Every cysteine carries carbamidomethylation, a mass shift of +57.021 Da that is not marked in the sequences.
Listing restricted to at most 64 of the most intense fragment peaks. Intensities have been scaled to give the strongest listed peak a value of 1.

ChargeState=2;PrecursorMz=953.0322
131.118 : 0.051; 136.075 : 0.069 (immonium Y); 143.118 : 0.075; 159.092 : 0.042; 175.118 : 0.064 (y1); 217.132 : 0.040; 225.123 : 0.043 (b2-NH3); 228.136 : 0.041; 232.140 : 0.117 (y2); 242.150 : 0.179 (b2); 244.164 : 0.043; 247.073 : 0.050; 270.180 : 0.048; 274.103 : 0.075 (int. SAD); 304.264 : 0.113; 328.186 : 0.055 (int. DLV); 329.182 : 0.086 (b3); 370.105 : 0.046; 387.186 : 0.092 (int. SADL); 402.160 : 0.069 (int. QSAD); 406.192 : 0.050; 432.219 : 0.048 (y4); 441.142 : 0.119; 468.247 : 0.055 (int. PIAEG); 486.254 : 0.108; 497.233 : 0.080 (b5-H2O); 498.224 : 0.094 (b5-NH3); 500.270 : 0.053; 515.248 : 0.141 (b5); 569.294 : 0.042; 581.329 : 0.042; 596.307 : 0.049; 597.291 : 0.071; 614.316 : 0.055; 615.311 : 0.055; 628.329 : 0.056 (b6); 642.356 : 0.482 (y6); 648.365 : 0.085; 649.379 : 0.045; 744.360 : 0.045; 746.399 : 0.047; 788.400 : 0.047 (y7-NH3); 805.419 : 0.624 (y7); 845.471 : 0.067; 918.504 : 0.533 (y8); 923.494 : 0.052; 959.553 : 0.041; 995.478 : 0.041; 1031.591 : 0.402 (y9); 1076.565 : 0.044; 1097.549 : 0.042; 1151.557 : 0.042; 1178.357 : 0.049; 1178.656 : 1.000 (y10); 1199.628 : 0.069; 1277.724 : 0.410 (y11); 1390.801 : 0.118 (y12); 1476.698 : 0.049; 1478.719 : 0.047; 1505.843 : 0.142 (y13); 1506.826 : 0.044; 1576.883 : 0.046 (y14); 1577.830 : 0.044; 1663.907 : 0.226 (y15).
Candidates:
* IQSADLVFLLYPIAEGR (99%)
PTMs: none; Formula: C89H141N21O25; Calculated mass: 1904.0407 Da; Bond coverage: 13 of 16; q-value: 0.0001; Species: Toxoplasma gondii; Measured neutral mass: 1904.050 Da

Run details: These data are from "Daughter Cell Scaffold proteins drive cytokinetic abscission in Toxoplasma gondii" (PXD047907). Sample organism: Toxoplasma gondii GT1. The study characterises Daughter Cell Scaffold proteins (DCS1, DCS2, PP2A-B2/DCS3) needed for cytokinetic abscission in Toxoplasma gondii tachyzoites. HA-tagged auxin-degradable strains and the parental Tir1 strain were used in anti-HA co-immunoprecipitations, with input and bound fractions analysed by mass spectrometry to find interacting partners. Conditions of this sample: material: tachyzoites. Protein cleavage by trypsin. Acquisition was done on Q Exactive.